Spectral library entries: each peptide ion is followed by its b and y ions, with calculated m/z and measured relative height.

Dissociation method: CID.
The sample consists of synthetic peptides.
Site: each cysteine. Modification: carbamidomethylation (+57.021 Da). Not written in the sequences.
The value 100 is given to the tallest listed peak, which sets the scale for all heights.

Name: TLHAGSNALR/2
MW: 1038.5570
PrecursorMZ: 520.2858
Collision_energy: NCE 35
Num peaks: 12
175.1190 1 y1
352.1979 11 b3
413.2199 100 y8^2+
423.2350 6 b4
469.7620 3 y9^2+
473.2831 1 y4
480.2565 5 b5
560.3151 3 y5
617.3365 24 y6
688.3737 29 y7
825.4326 6 y8
865.4526 1 b9

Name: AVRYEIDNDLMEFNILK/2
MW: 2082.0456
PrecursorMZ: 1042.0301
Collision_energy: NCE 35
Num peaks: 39
327.2139 3 b3
373.2809 6 y3
487.3239 7 y4
490.2773 3 b4
504.2834 5 y8^2+
538.7540 2 b9^2+
595.2960 3 b10^2+
618.8183 4 y10^2+
619.3198 19 b5
634.3923 19 y5
660.8163 5 b11^2+
725.3376 10 b12^2+
732.4039 15 b6
763.4349 13 y6
797.3951 3 y13^2+
798.8718 7 b13^2+
847.4308 100 b7
855.8932 8 b14^2+
894.4753 13 y7
912.4352 44 b15^2+
956.9773 7 y15^2+
961.4738 14 b8
968.9773 5 b16^2+
1006.5115 4 y16^2+
1007.5594 42 y8
1076.5007 70 b9
1122.5863 6 y9
1189.5848 38 b10
1236.6293 68 y10
1320.6252 42 b11
1351.6562 9 y11
1449.6678 53 b12
1464.7402 12 y12
1593.7828 2 y13
1596.7363 18 b13
1710.7792 20 b14
1756.8462 5 y14
1823.8633 26 b15
1936.9473 13 b16

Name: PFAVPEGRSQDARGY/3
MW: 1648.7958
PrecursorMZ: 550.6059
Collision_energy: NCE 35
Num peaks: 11
245.1284 8 b2
316.1656 14 b3
415.2340 12 b4
466.2408 10 y4
505.2441 15 y9^2+
592.7884 3 b11^2+
618.2918 100 y11^2+
641.3293 2 b6
667.8260 9 y12^2+
703.3445 79 y13^2+
776.8788 12 y14^2+

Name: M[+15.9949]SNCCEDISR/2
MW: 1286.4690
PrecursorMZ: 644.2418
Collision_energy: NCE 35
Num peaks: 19
235.0747 26 b2
262.1510 89 y2
349.1176 11 b3
375.2350 53 y3
470.1866 11 y7^2+
490.2620 63 y4
509.1483 32 b4
527.2081 37 y8^2+
570.7241 11 y9^2+
619.3046 53 y5
669.1790 11 b5
779.3352 74 y6
798.2215 21 b6
913.2485 32 b7
939.3659 100 y7
1026.3325 47 b8
1053.4088 74 y8
1113.3645 11 b9
1140.4408 26 y9

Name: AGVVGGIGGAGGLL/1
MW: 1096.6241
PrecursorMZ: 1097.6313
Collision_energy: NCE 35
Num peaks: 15
441.2456 2 b6
487.2875 1 y6
544.3090 23 y7
554.3297 7 b7
611.3511 4 b8
657.3930 6 y8
668.3726 5 b9
714.4145 10 y9
739.4097 26 b10
771.4359 39 y10
796.4312 10 b11
853.4526 19 b12
870.5043 19 y11
966.5367 100 b13
969.5728 3 y12

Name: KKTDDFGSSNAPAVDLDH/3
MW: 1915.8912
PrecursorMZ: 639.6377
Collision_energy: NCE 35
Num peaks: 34
271.1037 1 y2
383.6901 31 y7^2+
384.1878 13 y3
419.2087 5 y8^2+
440.2140 1 b8^2+
473.2718 4 b4
483.7300 2 b9^2+
499.2147 9 y4
519.7462 1 y10^2+
540.7515 13 b10^2+
563.2622 2 y11^2+
576.2700 64 b11^2+
588.2988 4 b5
598.2831 10 y5
624.7964 8 b12^2+
660.3149 5 b13^2+
665.3071 3 y13^2+
669.3203 9 y6
709.8492 6 b14^2+
722.8206 2 y14^2+
735.3672 2 b6
766.3730 100 y7
767.3626 42 b15^2+
792.3887 2 b7
823.9047 2 b16^2+
837.4101 11 y8
879.4207 4 b8
881.4182 13 b17^2+
894.9054 5 y17^2+
951.4531 4 y9
966.4527 2 b9
1038.4851 2 y10
1080.4956 2 b10
1151.5327 12 b11

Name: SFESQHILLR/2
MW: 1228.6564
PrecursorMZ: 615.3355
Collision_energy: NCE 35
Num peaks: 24
175.1190 7 y1
235.1077 28 b2
288.2030 32 y2
326.2187 5 y5^2+
364.1503 12 b3
390.2480 3 y6^2+
401.2871 76 y3
415.1956 4 b7^2+
433.7640 31 y7^2+
451.1823 7 b4
471.7376 4 b8^2+
498.2853 69 y8^2+
514.3712 65 y4
528.2797 4 b9^2+
571.8195 39 y9^2+
579.2409 15 b5
651.4301 100 y5
716.2998 30 b6
779.4886 28 y6
829.3839 43 b7
866.5207 73 y7
942.4680 24 b8
995.5632 47 y8
1055.5520 23 b9

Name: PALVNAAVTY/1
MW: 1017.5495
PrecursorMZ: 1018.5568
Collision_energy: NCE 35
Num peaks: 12
381.2496 15 b4
382.1973 1 y3
453.2344 2 y4
495.2926 20 b5
524.2715 2 y5
566.3297 32 b6
637.3668 62 b7
638.3144 6 y6
736.4352 100 b8
737.3828 6 y7
837.4828 78 b9
850.4669 1 y8

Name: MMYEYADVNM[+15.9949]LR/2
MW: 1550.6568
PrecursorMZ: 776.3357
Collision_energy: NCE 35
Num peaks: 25
263.0883 8 b2
288.2030 13 y2
382.1920 1 y6^2+
426.1516 17 b3
435.2384 17 y3
499.2422 8 y8^2+
549.2814 100 y4
555.1942 26 b4
563.7635 2 y9^2+
645.2952 86 y10^2+
648.3497 37 y5
710.8154 12 y11^2+
718.2575 40 b5
763.3767 82 y6
789.2946 18 b6
834.4138 93 y7
904.3215 22 b7
997.4772 97 y8
1003.3900 57 b8
1117.4329 7 b9
1126.5198 29 y9
1264.4683 19 b10
1289.5830 40 y10
1377.5524 19 b11
1420.6235 2 y11

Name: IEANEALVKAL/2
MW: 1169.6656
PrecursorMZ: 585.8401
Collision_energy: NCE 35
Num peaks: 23
203.1390 20 y2
243.1339 23 b2
314.1711 7 b3
331.2340 100 y3
428.2140 6 b4
429.2582 2 y8^2+
430.3024 29 y4
464.7767 2 y9^2+
484.7742 12 b9^2+
520.2928 57 b10^2+
529.2980 6 y10^2+
543.3865 19 y5
557.2566 13 b5
614.4236 17 y6
628.2937 10 b6
741.3777 13 b7
743.4662 7 y7
840.4462 69 b8
857.5091 10 y8
928.5462 53 y9
968.5411 36 b9
1039.5782 10 b10
1057.5887 4 y10